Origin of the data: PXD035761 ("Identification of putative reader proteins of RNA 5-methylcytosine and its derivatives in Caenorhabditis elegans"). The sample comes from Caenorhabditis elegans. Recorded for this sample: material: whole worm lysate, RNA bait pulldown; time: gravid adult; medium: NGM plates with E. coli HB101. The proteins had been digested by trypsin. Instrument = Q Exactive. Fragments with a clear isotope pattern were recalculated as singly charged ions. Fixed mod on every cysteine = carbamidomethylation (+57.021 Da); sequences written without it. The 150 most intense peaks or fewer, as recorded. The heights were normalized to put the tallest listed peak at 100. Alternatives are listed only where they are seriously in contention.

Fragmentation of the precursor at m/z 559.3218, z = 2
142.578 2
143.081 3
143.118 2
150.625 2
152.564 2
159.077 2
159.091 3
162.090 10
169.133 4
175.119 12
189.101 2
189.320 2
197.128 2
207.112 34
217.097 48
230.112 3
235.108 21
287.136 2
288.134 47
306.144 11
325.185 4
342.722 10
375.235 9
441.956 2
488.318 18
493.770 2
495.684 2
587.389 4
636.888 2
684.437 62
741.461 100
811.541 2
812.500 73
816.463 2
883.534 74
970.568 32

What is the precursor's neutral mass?
Mass (neutral) 1116.629 Da, computed as (m/z − 1.00728) × 2.

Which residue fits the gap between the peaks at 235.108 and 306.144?
Between the peaks lies a gap of 71.036, matching alanine (A), for which the residue mass is 71.037.

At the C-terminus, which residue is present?
Arginine, R.

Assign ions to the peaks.
y1 (175.119) | y3 (375.235) | y4 (488.318) | y5 (587.389) | y6 (684.437) | y6(2+) (342.722) | y7 (741.461) | y8 (812.500) | y9 (883.534) | y10 (970.568) | b2 (235.108) | b3 (306.144) | b2-H2O (217.097) | b3-H2O (288.134) | a2 (207.112) | int(AA) (143.081) | int(SA) (159.077) | int(PV-CO) (169.133) | int(PV) (197.128) | int(SAA) (230.112) | int(SAAG) (287.136) | int(AGPV) (325.185)

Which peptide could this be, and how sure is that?
FSAAGPVLSIR - 99%